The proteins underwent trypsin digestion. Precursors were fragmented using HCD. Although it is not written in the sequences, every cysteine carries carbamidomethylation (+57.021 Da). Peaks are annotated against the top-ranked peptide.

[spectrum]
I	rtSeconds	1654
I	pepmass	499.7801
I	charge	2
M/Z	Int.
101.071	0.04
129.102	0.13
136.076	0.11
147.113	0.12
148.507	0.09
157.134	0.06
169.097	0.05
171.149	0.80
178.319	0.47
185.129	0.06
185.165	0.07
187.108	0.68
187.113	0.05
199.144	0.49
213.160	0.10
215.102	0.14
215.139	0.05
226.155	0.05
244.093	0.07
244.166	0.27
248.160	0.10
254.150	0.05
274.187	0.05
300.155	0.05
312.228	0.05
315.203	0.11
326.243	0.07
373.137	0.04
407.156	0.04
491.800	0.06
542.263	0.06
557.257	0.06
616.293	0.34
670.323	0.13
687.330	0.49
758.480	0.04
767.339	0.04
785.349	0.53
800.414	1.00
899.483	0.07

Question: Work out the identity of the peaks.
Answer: 147.113 = y1 +K | 244.166 = y2 +P | 315.203 = y3 +A | 616.293 = y6 +N[Deamidated]GE | 687.330 = y7 +A | 800.414 = y8 +L | 899.483 = y9 +V | 199.144 = b2 +VV | 312.228 = b3 +L | 129.102 = y1-H2O | 226.155 = y2-H2O | 171.149 = a2 | 157.134 = internal LA-CO | 169.097 = internal AP | 185.129 = internal LA | 185.165 = internal VL-CO | 213.160 = internal VL | 244.093 = internal AN[Deamidated]G | 300.155 = internal LAN[Deamidated] | 373.137 = internal AN[Deamidated]GE

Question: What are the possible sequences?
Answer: VVLAN[Deamidated]GEAPK, probable

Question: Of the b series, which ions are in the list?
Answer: b2 and b3.

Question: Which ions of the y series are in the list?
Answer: y1, y2, y3, y6, y7, y8 and y9.